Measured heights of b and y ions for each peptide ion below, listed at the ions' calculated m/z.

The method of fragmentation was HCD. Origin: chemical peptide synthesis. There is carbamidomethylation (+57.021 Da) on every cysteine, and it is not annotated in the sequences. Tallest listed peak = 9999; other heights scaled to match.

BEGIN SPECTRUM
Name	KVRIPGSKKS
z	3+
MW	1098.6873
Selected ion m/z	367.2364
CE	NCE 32
#mass  I  ion
106.0499  5041  y1
192.6395  451  b3 2+
234.1448  9807  y2
302.1767  1032  y6 2+
369.7347  431  b7 2+
384.2718  559  b3
433.7822  6280  b8 2+
436.7693  1495  y8 2+
486.3035  6766  y9 2+
506.2933  1413  y5
603.3461  1499  y6
738.4621  9999  b7
866.5571  754  b8
END SPECTRUM

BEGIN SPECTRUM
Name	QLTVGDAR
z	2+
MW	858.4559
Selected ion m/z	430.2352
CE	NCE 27
#mass  I  ion
175.1190  591  y1
242.1499  1180  b2
246.1561  9999  y2
259.1401  451  y5 2+
309.6639  464  y6 2+
343.1976  358  b3
361.1830  499  y3
418.2045  9652  y4
517.2729  3735  y5
614.3144  115  b6
618.3206  9442  y6
731.4046  893  y7
END SPECTRUM

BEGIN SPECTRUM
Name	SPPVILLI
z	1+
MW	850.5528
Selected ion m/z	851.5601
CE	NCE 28
#mass  I  ion
185.0921  1285  b2
245.1860  464  y2
282.1448  1606  b3
381.2133  4836  b4
494.2973  8271  b5
607.3813  9999  b6
667.4753  550  y6
720.4655  7787  b7
764.5280  510  y7
END SPECTRUM

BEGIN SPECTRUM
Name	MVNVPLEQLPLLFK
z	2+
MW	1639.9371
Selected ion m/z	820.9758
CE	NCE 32
#mass  I  ion
147.1128  1311  y1
231.1162  3437  b2
294.1812  1136  y2
345.1591  9999  b3
407.2653  736  y3
444.2275  743  b4
520.3494  86  y4
599.3657  1395  y10 2+
617.4021  5146  y5
730.4861  815  y6
858.5447  489  y7
987.5873  837  y8
1100.6714  520  y9
1197.7241  5556  y10
1296.7926  207  y11
1410.8356  209  y12
1494.8389  337  b13
END SPECTRUM

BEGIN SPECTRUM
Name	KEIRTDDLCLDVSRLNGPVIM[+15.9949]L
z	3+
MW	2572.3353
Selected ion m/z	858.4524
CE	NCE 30
#mass  I  ion
132.1019  276  y1
258.1448  201  b2
279.1373  5248  y2
392.2214  2182  y3
429.7194  505  b7 2+
486.2614  503  b8 2+
527.3300  220  b4
566.2768  839  b9 2+
588.3425  537  y5
622.8188  783  b10 2+
628.3777  2095  b5
645.3640  375  y6
680.3323  2159  b11 2+
729.8665  419  b12 2+
743.4046  810  b6
773.3825  250  b13 2+
801.9207  275  y14 2+
851.4330  1160  b14 2+
907.9751  412  b15 2+
964.9966  2235  b16 2+
971.5156  457  b8
993.5073  4333  b17 2+
1028.5922  279  y9
1042.0337  600  b18 2+
1091.5679  9999  b19 2+
1115.6241  578  y10
1148.1099  6118  b20 2+
1221.6276  437  b21 2+
1329.7195  355  y12
1359.6573  314  b11
END SPECTRUM

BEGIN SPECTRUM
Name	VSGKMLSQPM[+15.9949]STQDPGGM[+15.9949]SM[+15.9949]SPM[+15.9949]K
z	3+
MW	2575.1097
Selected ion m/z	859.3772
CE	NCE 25
#mass  I  ion
147.1128  294  y1
187.1077  388  b2
294.1482  198  y2
372.2242  548  b4
391.2010  1268  y3
416.2233  141  b8 2+
430.1715  85  y7 2+
464.7497  399  b9 2+
478.2330  878  y4
503.2646  540  b5
535.7194  9999  y10 2+
538.2674  509  b10 2+
581.7834  218  b11 2+
593.2328  1383  y11 2+
616.3487  2732  b6
625.2684  357  y5
632.3073  312  b12 2+
657.2621  370  y12 2+
696.3365  412  b13 2+
703.3807  969  b7
707.7860  321  y13 2+
712.3004  762  y6
751.3020  249  y14 2+
753.8500  2053  b14 2+
824.8197  128  y15 2+
831.4393  6733  b8
859.3978  5058  b17 2+
873.3461  5151  y16 2+
916.3573  509  y8
932.9155  143  b18 2+
937.3754  230  y17 2+
973.3787  919  y9
976.4315  183  b19 2+
980.8914  231  y18 2+
1037.4335  149  y19 2+
1070.4315  5903  y10
1075.5275  691  b10
1162.5594  337  b11
1185.4585  1597  y11
1239.0280  148  y23 2+
1263.6072  298  b12
1313.5171  523  y12
1391.6658  347  b13
1414.5647  229  y13
1501.5968  248  y14
1506.6927  1600  b14
END SPECTRUM